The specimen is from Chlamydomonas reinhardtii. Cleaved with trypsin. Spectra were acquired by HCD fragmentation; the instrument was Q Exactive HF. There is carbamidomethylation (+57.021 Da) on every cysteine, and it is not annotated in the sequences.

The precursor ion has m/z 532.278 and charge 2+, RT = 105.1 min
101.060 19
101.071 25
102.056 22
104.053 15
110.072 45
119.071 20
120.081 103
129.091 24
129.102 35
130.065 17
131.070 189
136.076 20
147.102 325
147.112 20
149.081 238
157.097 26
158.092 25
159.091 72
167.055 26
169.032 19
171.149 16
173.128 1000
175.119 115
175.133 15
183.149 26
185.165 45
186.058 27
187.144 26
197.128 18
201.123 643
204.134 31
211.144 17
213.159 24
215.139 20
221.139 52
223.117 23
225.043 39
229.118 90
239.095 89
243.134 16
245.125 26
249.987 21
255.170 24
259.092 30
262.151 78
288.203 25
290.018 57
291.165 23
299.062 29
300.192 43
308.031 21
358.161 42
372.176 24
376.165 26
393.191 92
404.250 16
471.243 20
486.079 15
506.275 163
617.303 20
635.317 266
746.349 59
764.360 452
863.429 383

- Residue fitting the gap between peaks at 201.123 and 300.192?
  Observed difference: 99.069. Matching residue: valine (V). Residue mass: 99.068.

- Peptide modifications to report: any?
  None to report.

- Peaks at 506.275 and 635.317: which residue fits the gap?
  The gap is 129.042, which matches glutamate (E), residue mass 129.043.

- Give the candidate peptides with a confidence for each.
  SLVEELMSR, probability 0.99

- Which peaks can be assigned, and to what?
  {"immonium E": 102.056, "immonium M": 104.053, "y(1)-NH3": 158.092, "a(2)": 173.128, "y(1)": 175.119, "int LV-CO": 185.165, "b(2)": 201.123, "int LV": 213.159, "int EL-CO": 215.139, "int VE": 229.118, "int EL": 243.134, "y(2)-NH3": 245.125, "int EE": 259.092, "y(2)": 262.151, "b(3)": 300.192, "int VEE": 358.161, "int EEL": 372.176, "y(3)-NH3": 376.165, "y(3)": 393.191, "int LVEE": 471.243, "y(4)": 506.275, "y(5)-H2O": 617.303, "y(5)": 635.317, "y(6)-H2O": 746.349, "y(6)": 764.360, "y(7)": 863.429}